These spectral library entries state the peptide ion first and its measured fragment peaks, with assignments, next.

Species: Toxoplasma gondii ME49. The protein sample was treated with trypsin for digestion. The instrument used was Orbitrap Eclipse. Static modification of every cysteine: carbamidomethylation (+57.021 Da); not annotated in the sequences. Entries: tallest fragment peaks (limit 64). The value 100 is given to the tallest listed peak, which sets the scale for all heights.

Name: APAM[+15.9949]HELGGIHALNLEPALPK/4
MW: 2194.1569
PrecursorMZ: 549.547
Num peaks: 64
110.07 29 imm. H
120.08 9
129.10 15 y1-18
130.09 5 y1-17
136.08 6
141.10 15 a2
147.11 12 y1
169.10 23 b2
175.12 5
181.52 11
185.16 6
226.15 17 y2-18
228.13 7 internal LN
244.17 100 y2
263.17 22 y5(2+)
282.18 12 internal PAL
291.62 6
316.13 6 internal PAM[+15.9949]
353.84 7
354.17 7
357.25 11 y3
377.52 11 b11(3+)
445.74 6
453.23 9
476.91 6 b14(3+)
481.73 5
525.34 71 y5
530.26 13
533.78 8
551.78 6
565.78 25 b11(2+)
601.30 20 b12(2+)
622.32 9
630.36 9
630.81 7
631.32 8
653.27 6 b6
654.38 8 y6
657.84 16 b13(2+)
679.34 24
682.86 7
683.36 9
700.86 7
714.86 42 b14(2+)
735.88 11
739.40 7
771.40 17 b15(2+)
793.44 5
800.41 11
822.46 7
835.92 8 b16(2+)
836.43 9 b16(2+) 13C
880.40 6 b9
881.51 12 y8
884.46 6 b17(2+)
885.45 5
886.45 9
890.49 9
905.50 11
922.45 5
993.49 7 b10
994.60 6 y9
1018.56 5
1130.57 5
Match confidence: 99%

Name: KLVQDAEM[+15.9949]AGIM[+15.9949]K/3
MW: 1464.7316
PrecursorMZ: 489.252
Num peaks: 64
102.05 12 imm. E
120.08 33
129.06 9
129.10 76 y1-18
130.09 11 y1-17
136.08 21
143.12 17
147.11 21 y1
148.88 11
148.91 15
169.10 13
171.11 12
171.15 76
175.12 20
183.15 9
199.14 42
201.12 12
214.09 11
217.14 17
223.11 27
259.07 12
261.16 21
262.15 14
277.09 11
294.15 28 y2
309.67 11 y6-64(2+)
341.26 17 b3
341.67 9 y6(2+)
343.16 14 internal VQD
361.18 12
400.26 26 y4-64
433.21 13
464.26 47 y4
467.92 13 precursor-64(3+)
471.29 46 y5-64
534.25 36
535.29 48 y5
543.33 11
547.28 11
553.29 20
553.63 34
580.98 11
581.30 13
584.34 42 b5
602.64 13
618.33 20 y6-64
621.35 16
639.39 10
640.39 10
647.34 15
648.34 35
655.38 30 b6
674.31 10
682.33 24 y6
693.38 12
727.43 11
749.39 21
778.38 25
779.38 100
784.42 55 b7
789.34 32
878.45 12
1121.45 9
1432.37 10
Match confidence: 99%

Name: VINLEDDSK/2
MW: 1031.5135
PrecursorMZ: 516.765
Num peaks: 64
84.08 5 imm. K-17
86.10 50 imm. L/I
87.06 5 imm. N
98.06 3
102.05 3 imm. E
110.07 3
116.07 10
120.08 7
129.10 8 y1-18
130.09 6 y1-17
136.08 4
143.08 9
147.11 11 y1
159.09 2
161.09 11
171.08 3
171.11 2
175.12 4
181.50 5
185.16 78 a2
189.09 8
199.18 2
200.14 7 internal IN-28
213.16 20 b2
228.13 12 internal IN
234.15 15 y2
310.18 9 b3-17
327.20 8 b3
349.17 10 y3
357.18 3 internal NLE
406.21 3
464.20 14 y4
468.72 2
473.20 2
496.26 4
503.23 6
507.73 3
512.24 4
521.23 2
575.23 4 y5-18
576.76 2
583.29 9
587.23 4
593.24 21 y5
620.32 3
666.33 2
676.31 2
681.26 4
706.33 20 y6
713.43 4
717.37 2
730.32 7
763.34 3
780.37 11
802.36 3 y7-18
803.34 18 y7-17
806.41 3
820.37 100 y7
827.34 3
831.34 2
834.38 2
844.37 19
916.43 3 y8-17
933.45 18 y8
Match confidence: 99%

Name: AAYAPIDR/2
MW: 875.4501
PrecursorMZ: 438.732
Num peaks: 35
84.08 6
86.10 17 imm. L/I
110.07 5
115.09 23 a2
116.07 21
135.59 4
136.08 100 imm. Y
143.08 26 b2
157.13 5
158.09 8 y1-17
161.09 11
171.08 16
175.12 44 y1
183.15 7 internal PI-28
189.09 12
207.11 21 internal AY-28
211.14 5 internal PI
235.11 11 internal AY
242.11 7
250.64 38 y4(2+)
261.12 4
274.19 36
306.15 13 b3
345.23 4
389.21 6
403.23 6 y3
483.26 8 y4-17
500.28 82 y4
504.24 8
571.32 39 y5
589.33 4
617.33 13
688.37 22
734.38 34 y6
805.43 5 y7
Match confidence: 99%